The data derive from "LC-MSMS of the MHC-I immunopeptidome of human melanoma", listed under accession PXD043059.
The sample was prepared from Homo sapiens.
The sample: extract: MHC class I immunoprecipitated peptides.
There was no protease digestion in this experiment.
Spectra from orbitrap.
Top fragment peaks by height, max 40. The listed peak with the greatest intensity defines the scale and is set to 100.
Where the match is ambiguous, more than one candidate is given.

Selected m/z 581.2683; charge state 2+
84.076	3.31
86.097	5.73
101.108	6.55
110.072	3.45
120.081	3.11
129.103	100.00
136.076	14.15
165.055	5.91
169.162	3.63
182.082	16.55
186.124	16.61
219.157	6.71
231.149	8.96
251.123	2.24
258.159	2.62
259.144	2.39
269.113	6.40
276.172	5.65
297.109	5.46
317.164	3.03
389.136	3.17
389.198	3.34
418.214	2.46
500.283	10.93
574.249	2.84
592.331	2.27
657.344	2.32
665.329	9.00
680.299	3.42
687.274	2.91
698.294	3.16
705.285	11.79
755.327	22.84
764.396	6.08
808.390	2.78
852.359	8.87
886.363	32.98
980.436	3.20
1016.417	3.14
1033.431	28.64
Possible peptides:
  KFMGKTDGDY - very high, 99%
PTMs: none | Monoisotopic mass: 1160.5172 Da | Precursor error: +4.2 ppm | Explained intensity: 47% | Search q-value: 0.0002 | Species: Homo sapiens | Neutral mass: 1160.522 Da
Marked peaks: 182.082 y1, 297.109 y2, 698.294 y6, 755.327 y7, 886.363 y8, 1033.431 y9, 276.172 b2, 592.331 b5, 808.390 b7, 980.436 b9, 680.299 y6-H2O, 1016.417 y9-NH3, 258.159 b2-H2O, 259.144 b2-NH3, 389.198 b3-H2O, 101.108 a1, 186.124 internal-GK, 317.164 internal-MGK, 418.214 internal-MGKT, 120.081 imm(F), 136.076 imm(Y)